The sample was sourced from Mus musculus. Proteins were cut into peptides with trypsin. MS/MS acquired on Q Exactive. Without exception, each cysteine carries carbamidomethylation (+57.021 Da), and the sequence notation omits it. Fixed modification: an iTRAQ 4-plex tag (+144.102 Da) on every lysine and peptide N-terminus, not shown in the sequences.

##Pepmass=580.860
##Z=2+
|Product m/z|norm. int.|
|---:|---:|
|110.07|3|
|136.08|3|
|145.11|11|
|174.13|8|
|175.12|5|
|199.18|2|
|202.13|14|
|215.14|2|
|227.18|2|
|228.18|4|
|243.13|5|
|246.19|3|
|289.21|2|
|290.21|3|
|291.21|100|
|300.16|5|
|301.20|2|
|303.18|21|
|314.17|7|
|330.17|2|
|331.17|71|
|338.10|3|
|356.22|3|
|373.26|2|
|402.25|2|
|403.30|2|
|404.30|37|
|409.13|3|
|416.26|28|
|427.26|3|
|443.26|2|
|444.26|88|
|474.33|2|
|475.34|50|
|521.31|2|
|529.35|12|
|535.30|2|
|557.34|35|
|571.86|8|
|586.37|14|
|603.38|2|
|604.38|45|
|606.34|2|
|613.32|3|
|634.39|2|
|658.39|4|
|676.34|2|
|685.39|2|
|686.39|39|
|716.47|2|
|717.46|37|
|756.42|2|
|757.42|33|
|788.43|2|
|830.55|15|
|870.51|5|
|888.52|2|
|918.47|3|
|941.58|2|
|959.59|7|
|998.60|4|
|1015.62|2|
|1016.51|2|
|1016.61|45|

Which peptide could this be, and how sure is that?
1. GELLEAIK	99%

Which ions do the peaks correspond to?
ion	m/z
tag ion	145.11
a(1)	174.13
internal LL-CO	199.18
b(1)	202.13
internal EL-CO	215.14
internal LL	227.18
internal EL	243.13
y(1)	291.21
a(2)	303.18
internal LEA	314.17
b(2)	331.17
internal ELL	356.22
y(2)	404.30
a(3)	416.26
internal LLEA	427.26
b(3)	444.26
y(3)	475.34
a(4)	529.35
b(4)	557.34
p-H2O^2	571.86
y(4)-H2O	586.37
y(4)	604.38
a(5)	658.39
b(5)	686.39
y(5)	717.46
b(6)	757.42
y(6)	830.55
b(7)	870.51
y(7)-H2O	941.58
y(7)	959.59

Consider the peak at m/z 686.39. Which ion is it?
m/z 686.39 is due to b(5), that is, the first 5 residues (GELLE), charge 1+.